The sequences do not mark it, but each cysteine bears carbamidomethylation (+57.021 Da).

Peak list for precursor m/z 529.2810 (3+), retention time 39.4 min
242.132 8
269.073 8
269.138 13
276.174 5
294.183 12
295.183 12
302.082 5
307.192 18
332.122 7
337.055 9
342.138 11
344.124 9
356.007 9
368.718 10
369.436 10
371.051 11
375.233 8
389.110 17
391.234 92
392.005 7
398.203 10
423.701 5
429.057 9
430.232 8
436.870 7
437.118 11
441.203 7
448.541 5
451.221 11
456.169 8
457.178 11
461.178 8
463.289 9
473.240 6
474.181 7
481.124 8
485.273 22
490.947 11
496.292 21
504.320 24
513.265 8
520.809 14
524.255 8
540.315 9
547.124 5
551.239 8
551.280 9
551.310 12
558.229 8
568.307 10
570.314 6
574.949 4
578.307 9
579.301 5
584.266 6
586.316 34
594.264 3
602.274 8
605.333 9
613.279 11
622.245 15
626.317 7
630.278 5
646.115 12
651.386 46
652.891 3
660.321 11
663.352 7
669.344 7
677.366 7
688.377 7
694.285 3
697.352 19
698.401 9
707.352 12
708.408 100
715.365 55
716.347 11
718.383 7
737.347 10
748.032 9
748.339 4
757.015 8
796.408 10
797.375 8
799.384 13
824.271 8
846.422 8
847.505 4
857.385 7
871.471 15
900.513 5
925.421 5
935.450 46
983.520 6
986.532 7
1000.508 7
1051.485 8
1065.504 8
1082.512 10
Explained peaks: 294.183 y2 +FK | 391.234 y3 +P | 504.320 y4 +L | 651.386 y5 +F | 708.408 y6 +G | 871.471 y7 +Y | 1000.508 y8 +E | 551.280 y9(2+) +T | 485.273 b5 | 586.316 b6 +T | 715.365 b7 +E | 935.450 b9 +YG | 1082.512 b10 +F | 568.307 b6-H2O | 697.352 b7-H2O | 1065.504 b10-NH3
Interpretation: IKADGTEYGFLPFK
Probability: 99%
Modifications: none
Theoretical neutral mass: 1584.8188 Da
Mass error: +1.5 ppm
Share of listed intensity explained: 41%
Protein match: Leu/Ile/Val-binding protein homolog 4 (BruAb2_0024, Q57A58)
Taxon: Brucella abortus
Measured neutral mass: 1584.821 Da
Residues the ladder does not order: I1-G5, F13-K14

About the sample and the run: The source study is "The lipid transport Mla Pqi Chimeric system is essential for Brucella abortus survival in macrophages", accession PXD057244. Sample organism: Brucella abortus. The sample: material: cell lysate; extract: Strep-tag affinity pull-down of MpcA (MagStrep XT beads). The proteins had been digested by trypsin. Instrument for these spectra: timsTOF Pro.